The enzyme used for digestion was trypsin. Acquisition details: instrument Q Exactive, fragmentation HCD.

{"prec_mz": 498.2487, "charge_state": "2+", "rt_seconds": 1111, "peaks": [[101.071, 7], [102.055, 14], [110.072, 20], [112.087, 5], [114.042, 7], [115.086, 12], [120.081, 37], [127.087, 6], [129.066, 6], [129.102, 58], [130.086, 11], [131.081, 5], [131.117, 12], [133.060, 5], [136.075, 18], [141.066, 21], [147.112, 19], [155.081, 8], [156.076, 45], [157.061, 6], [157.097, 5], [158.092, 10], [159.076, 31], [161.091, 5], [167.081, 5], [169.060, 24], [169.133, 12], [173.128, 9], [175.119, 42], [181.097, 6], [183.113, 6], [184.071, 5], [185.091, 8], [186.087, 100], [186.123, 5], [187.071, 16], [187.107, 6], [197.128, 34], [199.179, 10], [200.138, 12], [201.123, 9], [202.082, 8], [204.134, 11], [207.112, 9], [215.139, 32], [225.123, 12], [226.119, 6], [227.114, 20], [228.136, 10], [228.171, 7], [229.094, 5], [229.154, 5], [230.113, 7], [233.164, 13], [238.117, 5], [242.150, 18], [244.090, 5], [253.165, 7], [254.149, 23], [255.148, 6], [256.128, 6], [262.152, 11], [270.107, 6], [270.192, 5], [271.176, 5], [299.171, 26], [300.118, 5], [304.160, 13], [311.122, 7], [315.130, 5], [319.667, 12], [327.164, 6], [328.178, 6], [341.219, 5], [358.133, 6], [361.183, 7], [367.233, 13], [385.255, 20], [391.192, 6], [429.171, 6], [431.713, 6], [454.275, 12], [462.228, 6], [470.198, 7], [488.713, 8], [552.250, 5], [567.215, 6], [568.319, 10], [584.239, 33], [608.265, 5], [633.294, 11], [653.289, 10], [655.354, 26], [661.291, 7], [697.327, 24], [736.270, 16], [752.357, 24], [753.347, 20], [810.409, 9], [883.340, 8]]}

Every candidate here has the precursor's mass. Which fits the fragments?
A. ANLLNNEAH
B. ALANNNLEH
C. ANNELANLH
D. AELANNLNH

Option A. b and y ion matches: 8 for A, 1 for B, 4 for C and 1 for D.

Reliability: secure
Labelled peaks: 102.06 = imm(E), 110.07 = imm(H), 156.08 = y1, 158.09 = a2, 169.06 = b2-NH3, 186.09 = b2, 227.11 = y2, 271.18 = a3, 299.17 = b3, 315.13 = int NEA, 341.22 = int NLL, 358.13 = int NNE, 429.17 = int NNEA, 470.20 = y4, 567.22 = y5-NH3, 584.24 = y5, 697.33 = y6, 752.36 = b7-NH3, 810.41 = y7